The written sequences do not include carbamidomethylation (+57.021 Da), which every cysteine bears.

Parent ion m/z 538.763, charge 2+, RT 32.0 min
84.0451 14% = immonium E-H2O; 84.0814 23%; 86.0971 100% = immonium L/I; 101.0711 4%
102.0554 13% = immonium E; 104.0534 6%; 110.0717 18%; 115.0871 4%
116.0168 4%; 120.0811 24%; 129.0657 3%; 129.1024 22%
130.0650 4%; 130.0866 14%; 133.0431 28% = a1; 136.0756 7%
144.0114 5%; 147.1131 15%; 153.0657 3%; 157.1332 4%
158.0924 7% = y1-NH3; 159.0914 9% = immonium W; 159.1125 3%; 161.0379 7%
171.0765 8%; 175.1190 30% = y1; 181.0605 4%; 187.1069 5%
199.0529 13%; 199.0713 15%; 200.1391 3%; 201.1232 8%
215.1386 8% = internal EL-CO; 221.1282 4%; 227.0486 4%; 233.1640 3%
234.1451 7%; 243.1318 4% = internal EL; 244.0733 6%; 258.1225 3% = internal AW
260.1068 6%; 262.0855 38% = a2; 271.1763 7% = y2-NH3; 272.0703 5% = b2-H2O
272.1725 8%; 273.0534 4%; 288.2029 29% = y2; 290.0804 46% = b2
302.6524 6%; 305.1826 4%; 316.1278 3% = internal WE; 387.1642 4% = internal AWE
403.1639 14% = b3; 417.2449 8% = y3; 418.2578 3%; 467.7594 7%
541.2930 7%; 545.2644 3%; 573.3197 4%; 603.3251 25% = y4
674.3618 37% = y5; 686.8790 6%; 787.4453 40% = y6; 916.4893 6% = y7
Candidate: CELAWELR (confidence 0.99)
Modified residues: only the fixed ones
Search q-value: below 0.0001
Taxon: Echinococcus multilocularis
Order not shown by the fragments: none

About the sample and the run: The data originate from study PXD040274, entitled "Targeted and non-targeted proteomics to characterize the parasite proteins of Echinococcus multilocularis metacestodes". Species: Echinococcus multilocularis. Sample conditions: material: metacestode vesicle tissue; method: nanoLC C18, Q Exactive, data-dependent label-free. For digestion, trypsin was used. Fragmentation was carried out by HCD.